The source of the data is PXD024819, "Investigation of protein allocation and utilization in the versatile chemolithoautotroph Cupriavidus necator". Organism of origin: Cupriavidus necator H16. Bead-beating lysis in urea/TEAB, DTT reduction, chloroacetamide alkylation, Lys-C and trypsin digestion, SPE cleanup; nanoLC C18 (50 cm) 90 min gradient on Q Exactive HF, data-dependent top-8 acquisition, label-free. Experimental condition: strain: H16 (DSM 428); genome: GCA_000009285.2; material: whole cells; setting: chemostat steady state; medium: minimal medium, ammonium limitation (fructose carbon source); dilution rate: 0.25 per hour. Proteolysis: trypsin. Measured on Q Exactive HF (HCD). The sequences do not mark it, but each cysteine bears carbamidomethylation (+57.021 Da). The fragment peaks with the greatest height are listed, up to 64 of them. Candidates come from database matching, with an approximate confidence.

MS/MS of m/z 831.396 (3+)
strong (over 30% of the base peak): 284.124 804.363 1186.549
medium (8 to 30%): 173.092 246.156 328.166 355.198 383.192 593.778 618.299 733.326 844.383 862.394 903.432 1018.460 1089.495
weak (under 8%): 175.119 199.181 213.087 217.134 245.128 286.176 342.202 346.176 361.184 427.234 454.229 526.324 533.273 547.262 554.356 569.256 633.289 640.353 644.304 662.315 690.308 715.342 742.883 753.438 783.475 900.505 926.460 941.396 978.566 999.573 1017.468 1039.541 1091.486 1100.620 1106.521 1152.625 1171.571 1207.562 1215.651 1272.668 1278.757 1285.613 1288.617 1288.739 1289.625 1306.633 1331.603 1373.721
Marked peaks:
y1 +R 175.12
y2 +A 246.16
y3 +D 361.18
y4 +W 547.26
y5 +A 618.30
y6 +D 733.33
y7 +A 804.36
y8 +V 903.43
y9 +D 1018.46
y10 +A 1089.50
y11 +P 1186.55
y11^2 593.78
y12 +V 1285.61
b2 +TA 173.09
b3 +L 286.18
b5 +GW[Trp->Kynurenin] 533.27
b6 +E 662.32
b8 +AE 862.39
b10 +PF 1106.52
b11 +T 1207.56
b12 +V 1306.63
b6-H2O 644.30
b7-H2O 715.34
b8-H2O 844.38
b12-H2O 1288.62
internal-PF-CO 217.13
internal-PF 245.13
internal-PAD 284.12
internal-PFT-H2O 328.17
internal-PFT 346.18
internal-VPAD 383.19
internal-PADVA 454.23
internal-PADVAD 569.26
b12-H2O iso1 1289.63
Best candidate: TALGW[Trp->Kynurenin]EAEPFTVPADVADAWDAR (confidence 85%); or none of these (confidence 15%)
Intensity explained: 80% | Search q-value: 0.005 | Order not shown by the fragments: T1-A2, G4-W5, A7-E8, P9-F10